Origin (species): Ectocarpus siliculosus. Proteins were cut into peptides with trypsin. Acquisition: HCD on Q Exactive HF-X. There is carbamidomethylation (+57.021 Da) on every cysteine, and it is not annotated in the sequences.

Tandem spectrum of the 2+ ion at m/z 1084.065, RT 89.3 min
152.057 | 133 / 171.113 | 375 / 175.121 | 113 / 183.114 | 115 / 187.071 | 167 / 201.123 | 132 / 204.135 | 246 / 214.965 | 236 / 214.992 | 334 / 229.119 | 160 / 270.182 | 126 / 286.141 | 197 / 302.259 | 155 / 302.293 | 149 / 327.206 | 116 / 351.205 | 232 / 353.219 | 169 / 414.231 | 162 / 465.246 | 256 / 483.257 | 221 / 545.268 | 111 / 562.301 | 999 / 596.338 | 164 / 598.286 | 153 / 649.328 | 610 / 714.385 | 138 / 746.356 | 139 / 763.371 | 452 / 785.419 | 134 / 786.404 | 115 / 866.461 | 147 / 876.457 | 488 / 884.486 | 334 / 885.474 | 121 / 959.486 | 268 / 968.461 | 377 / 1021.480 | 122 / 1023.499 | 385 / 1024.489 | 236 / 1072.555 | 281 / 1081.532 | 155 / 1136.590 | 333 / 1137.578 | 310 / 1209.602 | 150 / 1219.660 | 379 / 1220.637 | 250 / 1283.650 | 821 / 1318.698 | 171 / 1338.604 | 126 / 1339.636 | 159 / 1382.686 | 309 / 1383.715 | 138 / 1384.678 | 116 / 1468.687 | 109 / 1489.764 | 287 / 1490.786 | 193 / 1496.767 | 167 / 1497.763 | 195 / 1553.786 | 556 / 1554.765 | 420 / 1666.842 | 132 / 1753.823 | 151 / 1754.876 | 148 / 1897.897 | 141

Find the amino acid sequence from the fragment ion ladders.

In neutral form, the 2+ precursor at m/z 1084.065 has a mass of 2166.115 Da.

The y series is read from the C-terminus and starts from water plus a proton (19.018):
y2 204.135: +185.117 = tentatively G + K, order unknown
y3 351.205: +147.070 = F
y4 465.246: +114.041 = N
y5 562.301: +97.055 = P
y6 649.328: +87.027 = S
y7 763.371: +114.043 = N
y8 876.457: +113.086 = L/I
y9 1023.499: +147.042 = M(+15.99)
y10 1136.590: +113.091 = L/I
y11 1283.650: +147.060 = F
y13 1496.767: +213.117 = tentatively G + R, or N + V, order unknown
y14 1553.786: +57.019 = G
Taking the last y ion from MH+ leaves 613.34 = a stretch of undetermined residues

b-ion ladder, read starting at the N-terminus, from a single proton (1.007):
b2 171.113: +170.106 = tentatively A + V, or G + L/I, order unknown
b3 270.182: +99.069 = V
b4 327.206: +57.024 = G
b5 414.231: +87.025 = S
b? 785.419: +371.188 = a stretch of undetermined residues
b? 884.486: +99.067 = V

Across the two ladders, b 414.231 to the complement of y 1553.786: 200.11 = tentatively L/I + S, or T + V, order unknown
Across the two ladders, b 785.419 to the complement of y 1496.767: 114.06 = N

Reading, N- to C-terminus: <gap 170.106>VGS<gap 200.11>GNVFLM[Oxidation]LNSPNF<gap 185.117> (unresolved stretches are given as masses). L = Leu or Ile.

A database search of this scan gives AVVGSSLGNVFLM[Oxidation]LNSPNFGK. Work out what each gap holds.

AV weighs 170.106, for the gap of 170.106.
SL weighs 200.116, for the gap of 200.11.
GK weighs 185.116, for the gap of 185.117.
Whole peptide: calculated 2166.114 Da, measured 2166.115.

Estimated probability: 99%
Annotated peaks:
562.30,y(5)+
1283.65,y(11)+
649.33,y(6)+
1553.79,y(14)+
876.46,y(8)+
763.37,y(7)+
1023.50,y(9)+
171.11,b(2)+
884.49,b(10)+
1136.59,y(10)+
465.25,y(4)+
204.14,y(2)+
351.21,y(3)+
483.26,b(6)-H2O+
1497.76,y(13)+ iso1
1496.77,y(13)+
596.34,b(7)-H2O+
414.23,b(5)+
866.46,b(10)-H2O+
746.36,y(7)-NH3+
785.42,b(9)+
1666.84,y(15)+
201.12,int(SL)
270.18,b(3)+
327.21,b(4)+
183.11,int(SL-H2O)
545.27,y(5)-NH3+